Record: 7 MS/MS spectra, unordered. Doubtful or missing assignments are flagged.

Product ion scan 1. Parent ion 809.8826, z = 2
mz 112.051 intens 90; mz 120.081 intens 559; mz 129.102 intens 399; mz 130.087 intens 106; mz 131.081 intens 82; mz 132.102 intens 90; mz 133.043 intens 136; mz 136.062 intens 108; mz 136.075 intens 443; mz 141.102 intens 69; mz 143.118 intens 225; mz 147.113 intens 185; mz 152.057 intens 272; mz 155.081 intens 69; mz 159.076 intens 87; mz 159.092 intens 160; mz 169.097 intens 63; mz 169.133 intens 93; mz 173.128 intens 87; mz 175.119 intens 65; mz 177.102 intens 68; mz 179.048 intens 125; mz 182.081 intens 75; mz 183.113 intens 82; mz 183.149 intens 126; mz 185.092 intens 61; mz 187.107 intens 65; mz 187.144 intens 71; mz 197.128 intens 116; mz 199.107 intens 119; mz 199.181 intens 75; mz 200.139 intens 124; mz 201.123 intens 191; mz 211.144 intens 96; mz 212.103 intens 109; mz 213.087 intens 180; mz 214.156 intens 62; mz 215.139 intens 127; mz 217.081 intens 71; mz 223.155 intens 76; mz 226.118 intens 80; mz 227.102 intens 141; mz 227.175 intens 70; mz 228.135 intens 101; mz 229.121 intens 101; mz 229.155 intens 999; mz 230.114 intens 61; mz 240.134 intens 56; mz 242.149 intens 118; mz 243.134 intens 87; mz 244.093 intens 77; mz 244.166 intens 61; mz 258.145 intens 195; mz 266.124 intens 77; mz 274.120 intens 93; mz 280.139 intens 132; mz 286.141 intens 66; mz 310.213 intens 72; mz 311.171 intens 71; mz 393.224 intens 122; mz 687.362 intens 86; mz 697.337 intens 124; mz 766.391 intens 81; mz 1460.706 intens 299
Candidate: AAHIFFTDTC[Carbamidomethyl]PEPL, more likely than not
Fragment ions: y2 at 229.155, F immonium at 120.081, C(cam) immonium at 133.043, b3 at 280.139, b4 at 393.224, y2-H2O at 211.144, y1 at 132.102, b6 at 687.362

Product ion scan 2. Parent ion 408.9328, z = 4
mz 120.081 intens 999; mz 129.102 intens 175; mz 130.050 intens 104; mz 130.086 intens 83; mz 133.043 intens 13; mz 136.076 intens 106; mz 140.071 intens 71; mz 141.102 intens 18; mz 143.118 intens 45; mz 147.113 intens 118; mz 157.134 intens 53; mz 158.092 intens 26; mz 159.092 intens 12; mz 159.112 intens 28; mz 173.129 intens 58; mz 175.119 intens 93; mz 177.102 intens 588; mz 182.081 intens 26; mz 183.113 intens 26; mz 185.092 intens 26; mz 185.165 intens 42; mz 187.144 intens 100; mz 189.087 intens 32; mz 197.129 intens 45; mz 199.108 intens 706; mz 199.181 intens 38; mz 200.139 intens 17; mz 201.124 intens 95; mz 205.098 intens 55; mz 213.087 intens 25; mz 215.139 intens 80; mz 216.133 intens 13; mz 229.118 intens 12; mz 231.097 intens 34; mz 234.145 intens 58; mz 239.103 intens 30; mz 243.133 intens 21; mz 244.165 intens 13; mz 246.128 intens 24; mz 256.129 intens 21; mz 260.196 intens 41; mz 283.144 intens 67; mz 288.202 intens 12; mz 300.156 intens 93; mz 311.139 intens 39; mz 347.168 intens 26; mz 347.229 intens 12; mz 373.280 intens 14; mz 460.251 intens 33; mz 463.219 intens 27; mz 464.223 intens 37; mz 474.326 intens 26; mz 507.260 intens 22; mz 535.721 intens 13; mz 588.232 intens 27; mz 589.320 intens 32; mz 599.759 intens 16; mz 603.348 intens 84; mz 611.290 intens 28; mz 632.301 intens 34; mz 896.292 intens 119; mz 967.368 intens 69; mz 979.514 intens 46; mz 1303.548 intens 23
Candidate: ETVSEESNVLC[Carbamidomethyl]LSK with a calcium ion in place of two protons (+37.947 Da); the site is not settled, about even
Fragment ions: y1-H2O at 129.102, b8-H2O at 896.292, y1 at 147.113, y1-NH3 at 130.086, y2 at 234.145, b2 at 231.097, b2-H2O at 213.087, y11 at 1303.548, y4 at 507.260, y10-H2O²⁺ at 599.759, C(cam) immonium at 133.043, y2-H2O at 216.133, y3 at 347.229

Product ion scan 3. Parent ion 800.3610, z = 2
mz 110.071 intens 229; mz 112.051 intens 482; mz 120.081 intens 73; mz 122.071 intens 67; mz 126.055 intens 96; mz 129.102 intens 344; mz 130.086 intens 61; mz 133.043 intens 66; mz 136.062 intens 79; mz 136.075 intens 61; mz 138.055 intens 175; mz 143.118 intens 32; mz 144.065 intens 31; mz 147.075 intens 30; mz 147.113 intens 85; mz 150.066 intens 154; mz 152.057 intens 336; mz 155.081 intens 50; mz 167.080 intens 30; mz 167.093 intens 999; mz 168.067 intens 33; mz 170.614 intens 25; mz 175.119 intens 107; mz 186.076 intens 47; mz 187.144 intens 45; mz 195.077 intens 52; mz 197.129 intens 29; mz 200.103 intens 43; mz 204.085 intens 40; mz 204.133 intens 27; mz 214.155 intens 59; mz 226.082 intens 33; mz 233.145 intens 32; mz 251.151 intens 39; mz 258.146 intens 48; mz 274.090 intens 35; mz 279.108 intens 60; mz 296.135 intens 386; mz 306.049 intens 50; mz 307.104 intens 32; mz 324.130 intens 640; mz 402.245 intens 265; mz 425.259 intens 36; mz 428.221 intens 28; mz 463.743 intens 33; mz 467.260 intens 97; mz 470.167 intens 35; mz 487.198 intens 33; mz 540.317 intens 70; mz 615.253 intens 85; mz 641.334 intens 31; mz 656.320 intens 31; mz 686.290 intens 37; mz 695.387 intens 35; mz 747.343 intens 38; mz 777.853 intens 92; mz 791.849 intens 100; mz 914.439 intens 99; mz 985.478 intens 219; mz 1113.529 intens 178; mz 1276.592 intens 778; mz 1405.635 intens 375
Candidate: H[Carbamidomethyl]EYQANGPEDLNR, about even; else [Carbamidomethyl]-HEYQANGPEDLNR, less likely
The fragments leave the site open.
Fragment ions for the first candidate: a1 at 167.093, y11 at 1276.592, b2 at 324.130, a2 at 296.135, y12 at 1405.635, y3 at 402.245, H immonium at 110.071, y9 at 985.478, y10 at 1113.529, y1 at 175.119, precursor-NH3²⁺ at 791.849, y8 at 914.439, b4 at 615.253, Y immonium at 136.075, internal GP at 155.081, internal QA at 200.103, b5 at 686.290, b3 at 487.198

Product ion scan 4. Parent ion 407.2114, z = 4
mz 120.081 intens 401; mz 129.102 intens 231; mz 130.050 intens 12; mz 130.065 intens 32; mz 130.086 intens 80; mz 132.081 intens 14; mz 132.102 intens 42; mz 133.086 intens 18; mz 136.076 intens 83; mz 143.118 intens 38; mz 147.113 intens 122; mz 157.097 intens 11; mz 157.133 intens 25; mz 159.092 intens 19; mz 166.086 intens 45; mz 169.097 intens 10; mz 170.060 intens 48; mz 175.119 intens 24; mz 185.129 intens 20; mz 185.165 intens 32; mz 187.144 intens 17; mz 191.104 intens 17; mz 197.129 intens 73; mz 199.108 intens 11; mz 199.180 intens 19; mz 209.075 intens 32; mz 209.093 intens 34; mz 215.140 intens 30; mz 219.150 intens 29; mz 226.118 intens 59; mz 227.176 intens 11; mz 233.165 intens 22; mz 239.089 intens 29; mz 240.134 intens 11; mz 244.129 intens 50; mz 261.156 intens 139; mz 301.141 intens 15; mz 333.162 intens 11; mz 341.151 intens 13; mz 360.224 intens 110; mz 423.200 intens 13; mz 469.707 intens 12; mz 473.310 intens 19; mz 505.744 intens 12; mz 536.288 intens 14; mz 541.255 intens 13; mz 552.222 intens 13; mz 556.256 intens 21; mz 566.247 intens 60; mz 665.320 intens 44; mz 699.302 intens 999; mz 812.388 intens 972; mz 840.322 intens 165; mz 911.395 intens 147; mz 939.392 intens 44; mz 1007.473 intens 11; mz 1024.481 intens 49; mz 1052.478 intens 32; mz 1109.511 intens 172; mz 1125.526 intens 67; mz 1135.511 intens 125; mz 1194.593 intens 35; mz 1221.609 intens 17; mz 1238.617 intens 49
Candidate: VAC[Carbamidomethyl]ITEQVLTLVNK + a calcium ion in place of two protons (+37.947 Da) (site open), highly likely
Fragment ions: y1-H2O at 129.102, b7 at 840.322, a8 at 911.395, y2 at 261.156, b10-H2O at 1135.511, y1 at 147.113, y3 at 360.224, y1-NH3 at 130.086, y2-NH3 at 244.129, a9 at 1024.481, b8 at 939.392, a2 at 143.118, b9 at 1052.478, y4 at 473.310

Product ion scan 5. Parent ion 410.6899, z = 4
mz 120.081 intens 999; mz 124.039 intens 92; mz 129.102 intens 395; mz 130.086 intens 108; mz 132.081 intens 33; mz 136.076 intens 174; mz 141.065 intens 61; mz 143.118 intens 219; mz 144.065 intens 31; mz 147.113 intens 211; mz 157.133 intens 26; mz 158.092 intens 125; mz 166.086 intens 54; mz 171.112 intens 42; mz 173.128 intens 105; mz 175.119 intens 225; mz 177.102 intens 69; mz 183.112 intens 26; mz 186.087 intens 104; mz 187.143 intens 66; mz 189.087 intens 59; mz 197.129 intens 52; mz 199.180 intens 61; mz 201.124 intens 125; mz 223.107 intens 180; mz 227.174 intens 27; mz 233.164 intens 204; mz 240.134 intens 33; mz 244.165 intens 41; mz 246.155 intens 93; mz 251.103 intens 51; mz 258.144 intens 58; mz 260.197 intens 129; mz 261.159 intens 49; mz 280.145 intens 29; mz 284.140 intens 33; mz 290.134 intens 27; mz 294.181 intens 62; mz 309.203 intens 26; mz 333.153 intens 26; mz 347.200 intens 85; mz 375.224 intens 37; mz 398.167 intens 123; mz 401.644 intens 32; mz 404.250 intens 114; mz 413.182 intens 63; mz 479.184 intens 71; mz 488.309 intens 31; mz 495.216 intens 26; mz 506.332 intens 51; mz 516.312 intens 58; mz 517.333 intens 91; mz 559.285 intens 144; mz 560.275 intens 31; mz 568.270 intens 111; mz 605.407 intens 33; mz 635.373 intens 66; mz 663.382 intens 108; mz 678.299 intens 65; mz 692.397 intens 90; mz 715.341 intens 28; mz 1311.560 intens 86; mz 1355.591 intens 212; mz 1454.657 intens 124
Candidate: NAVTQEFGPVPDTAR with a calcium ion in place of two protons (+37.947 Da); the site is not settled, about even
Fragment ions: F immonium at 120.081, y1 at 175.119, y12 at 1355.591, y4-NH3²⁺ at 223.107, y5 at 559.285, a2 at 158.092, y13 at 1454.657, b2 at 186.087, y2 at 246.155, y3 at 347.200, y12²⁺ at 678.299, internal PVP at 294.181, y5²⁺ at 280.145

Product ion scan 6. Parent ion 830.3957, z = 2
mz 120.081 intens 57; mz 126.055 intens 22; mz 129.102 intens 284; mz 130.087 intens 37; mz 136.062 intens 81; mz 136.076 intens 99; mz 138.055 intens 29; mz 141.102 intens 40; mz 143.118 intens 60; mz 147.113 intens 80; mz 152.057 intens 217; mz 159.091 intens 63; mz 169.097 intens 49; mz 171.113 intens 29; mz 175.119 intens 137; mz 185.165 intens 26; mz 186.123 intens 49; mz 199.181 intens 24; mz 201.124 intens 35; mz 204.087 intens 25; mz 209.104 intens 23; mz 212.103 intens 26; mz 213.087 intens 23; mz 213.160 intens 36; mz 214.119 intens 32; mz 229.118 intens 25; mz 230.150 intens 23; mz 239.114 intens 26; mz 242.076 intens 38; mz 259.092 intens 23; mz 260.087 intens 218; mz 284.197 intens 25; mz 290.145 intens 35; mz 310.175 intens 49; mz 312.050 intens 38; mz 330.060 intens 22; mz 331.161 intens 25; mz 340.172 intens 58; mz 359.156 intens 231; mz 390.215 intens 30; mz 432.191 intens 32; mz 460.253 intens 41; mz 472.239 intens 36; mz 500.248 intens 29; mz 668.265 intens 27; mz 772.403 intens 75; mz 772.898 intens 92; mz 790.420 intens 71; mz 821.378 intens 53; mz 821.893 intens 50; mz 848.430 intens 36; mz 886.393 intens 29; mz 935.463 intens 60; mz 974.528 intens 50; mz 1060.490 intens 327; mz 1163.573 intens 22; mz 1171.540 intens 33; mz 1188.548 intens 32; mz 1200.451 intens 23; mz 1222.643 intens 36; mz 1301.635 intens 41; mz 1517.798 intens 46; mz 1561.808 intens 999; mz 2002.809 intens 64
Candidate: [Carbamidomethyl]-SDVLQPGAEVTTDDR, about even
Fragment ions: y10 at 1060.490, b3 at 359.156, b2 at 260.087, y1 at 175.119, y12 at 1301.635, b2-H2O at 242.076, b4 at 472.239, y2 at 290.145, y11 at 1188.548, a3 at 331.161

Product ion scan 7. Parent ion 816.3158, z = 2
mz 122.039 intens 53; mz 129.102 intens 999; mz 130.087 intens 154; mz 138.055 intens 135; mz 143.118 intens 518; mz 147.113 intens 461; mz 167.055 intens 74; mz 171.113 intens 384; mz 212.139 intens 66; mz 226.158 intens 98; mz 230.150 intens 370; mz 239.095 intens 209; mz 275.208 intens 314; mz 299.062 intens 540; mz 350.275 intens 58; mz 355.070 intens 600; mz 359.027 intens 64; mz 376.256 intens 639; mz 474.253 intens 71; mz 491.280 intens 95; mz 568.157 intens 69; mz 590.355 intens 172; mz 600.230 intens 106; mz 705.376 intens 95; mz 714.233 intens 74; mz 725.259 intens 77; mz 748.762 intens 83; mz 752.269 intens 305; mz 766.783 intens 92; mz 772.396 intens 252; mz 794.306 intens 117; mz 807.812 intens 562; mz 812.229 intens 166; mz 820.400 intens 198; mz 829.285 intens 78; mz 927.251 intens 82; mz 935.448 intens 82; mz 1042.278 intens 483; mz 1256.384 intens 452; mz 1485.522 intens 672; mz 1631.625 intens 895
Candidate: VAEDDEDDDVDTKK, carrying a calcium ion in place of two protons (+37.947 Da) at an undetermined site, highly likely
Fragment ions: y1-H2O at 129.102, precursor at 1631.625, b13 at 1485.522, y3 at 376.256, precursor-NH3²⁺ at 807.812, a2 at 143.118, b9 at 1042.278, y1 at 147.113, b11 at 1256.384, b2 at 171.113, internal TK at 230.150, y2 at 275.208, y7 at 820.400, y5 at 590.355, b7 at 812.229, y1-NH3 at 130.087, y4 at 491.280, y6 at 705.376, y13²⁺ at 766.783, b8 at 927.251, y4-NH3 at 474.253, b5 at 568.157, internal TK-H2O at 212.139

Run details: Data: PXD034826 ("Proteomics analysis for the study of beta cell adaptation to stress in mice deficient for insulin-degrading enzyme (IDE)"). The specimen is from Mus musculus. Enzyme: trypsin. Run on timsTOF. The software merged each recognised isotope cluster into one peak at charge 1.